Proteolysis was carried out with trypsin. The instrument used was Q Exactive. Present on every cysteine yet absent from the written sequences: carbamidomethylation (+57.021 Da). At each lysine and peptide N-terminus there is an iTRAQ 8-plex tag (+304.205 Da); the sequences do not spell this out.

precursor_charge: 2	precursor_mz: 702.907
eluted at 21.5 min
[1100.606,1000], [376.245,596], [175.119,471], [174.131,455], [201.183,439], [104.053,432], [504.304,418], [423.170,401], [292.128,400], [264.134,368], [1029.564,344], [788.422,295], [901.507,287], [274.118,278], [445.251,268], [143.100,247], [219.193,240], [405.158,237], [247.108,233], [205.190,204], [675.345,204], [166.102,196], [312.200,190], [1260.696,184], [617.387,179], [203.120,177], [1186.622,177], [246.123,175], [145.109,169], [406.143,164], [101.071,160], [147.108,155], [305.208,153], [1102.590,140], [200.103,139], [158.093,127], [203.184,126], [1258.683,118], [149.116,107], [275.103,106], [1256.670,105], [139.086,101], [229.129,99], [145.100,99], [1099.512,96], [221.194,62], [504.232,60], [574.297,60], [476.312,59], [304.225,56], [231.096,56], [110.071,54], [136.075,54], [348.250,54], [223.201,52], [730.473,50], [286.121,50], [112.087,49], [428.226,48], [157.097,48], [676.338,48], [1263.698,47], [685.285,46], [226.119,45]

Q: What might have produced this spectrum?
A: AQIITEAQAR 99%

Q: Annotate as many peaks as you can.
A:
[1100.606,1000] ?, [376.245,596] b1, [175.119,471] y1, [174.131,455] ?, [201.183,439] ?, [104.053,432] ?, [504.304,418] b2, [423.170,401] ?, [292.128,400] ?, [264.134,368] ?, [1029.564,344] y9, [788.422,295] y7, [901.507,287] y8, [274.118,278] ?, [445.251,268] y4, [143.100,247] ?, [219.193,240] ?, [405.158,237] ?, [247.108,233] ?, [205.190,204] ?, [675.345,204] y6, [166.102,196] ?, [312.200,190] ?, [1260.696,184] ?, [617.387,179] b3, [203.120,177] ?, [1186.622,177] ?, [246.123,175] ?, [145.109,169] ?, [406.143,164] ?, [101.071,160] imm. Q, [147.108,155] ?, [305.208,153] ?, [1102.590,140] ?, [200.103,139] ?, [158.093,127] y1-17, [203.184,126] ?, [1258.683,118] ?, [149.116,107] ?, [275.103,106] ?, [1256.670,105] ?, [139.086,101] ?, [229.129,99] y2-17, [145.100,99] ?, [1099.512,96] ?, [221.194,62] ?, [504.232,60] ?, [574.297,60] y5, [476.312,59] a2, [304.225,56] ?, [231.096,56] ?, [110.071,54] ?, [136.075,54] ?, [348.250,54] a1, [223.201,52] ?, [730.473,50] b4, [286.121,50] ?, [112.087,49] imm. R-17, [428.226,48] y4-17, [157.097,48] ?, [676.338,48] ?, [1263.698,47] ?, [685.285,46] ?, [226.119,45] ?

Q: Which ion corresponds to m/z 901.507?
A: At m/z 901.507: y8, corresponding to the last 8 residues (IITEAQAR), charge 1+.

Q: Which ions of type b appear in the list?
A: b1, b2, b3 and b4.

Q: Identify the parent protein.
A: Signal transducer and activator of transcription (STAT6, A0A345BSX0), residues 353 to 362.